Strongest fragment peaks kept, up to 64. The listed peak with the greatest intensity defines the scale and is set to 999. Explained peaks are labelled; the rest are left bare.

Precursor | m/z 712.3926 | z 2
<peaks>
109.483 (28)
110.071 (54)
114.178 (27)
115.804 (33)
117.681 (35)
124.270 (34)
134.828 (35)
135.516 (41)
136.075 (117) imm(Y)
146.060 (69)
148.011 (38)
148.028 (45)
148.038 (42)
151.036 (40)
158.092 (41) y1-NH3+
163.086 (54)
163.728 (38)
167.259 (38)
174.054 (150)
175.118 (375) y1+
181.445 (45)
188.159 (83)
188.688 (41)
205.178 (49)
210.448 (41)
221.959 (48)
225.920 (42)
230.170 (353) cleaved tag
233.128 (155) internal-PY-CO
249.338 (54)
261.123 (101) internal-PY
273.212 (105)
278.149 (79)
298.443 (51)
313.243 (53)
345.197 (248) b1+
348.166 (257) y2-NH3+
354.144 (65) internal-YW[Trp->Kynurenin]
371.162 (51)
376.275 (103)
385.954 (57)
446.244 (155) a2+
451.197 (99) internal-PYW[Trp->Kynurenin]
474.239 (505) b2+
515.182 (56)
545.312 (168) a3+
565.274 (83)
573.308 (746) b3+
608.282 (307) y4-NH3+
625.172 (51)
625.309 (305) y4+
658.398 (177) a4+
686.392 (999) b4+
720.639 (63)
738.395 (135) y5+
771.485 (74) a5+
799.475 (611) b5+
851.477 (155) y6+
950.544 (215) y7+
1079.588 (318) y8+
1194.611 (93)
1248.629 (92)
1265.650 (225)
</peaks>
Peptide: [TMT6plex]-DEVILPYW[Trp->Kynurenin]R, probability 0.90
Modifications: a TMT 6/10/11-plex tag on the N-terminus and oxidation to kynurenine on W8
Theoretical neutral mass: 1422.7710 Da
Precursor mass error: -0.3 ppm
Bond coverage: 6 of 8
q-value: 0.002
Precursor neutral mass: 1422.771 Da

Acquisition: The proteins were cleaved with trypsin. Run on Orbitrap Fusion Lumos.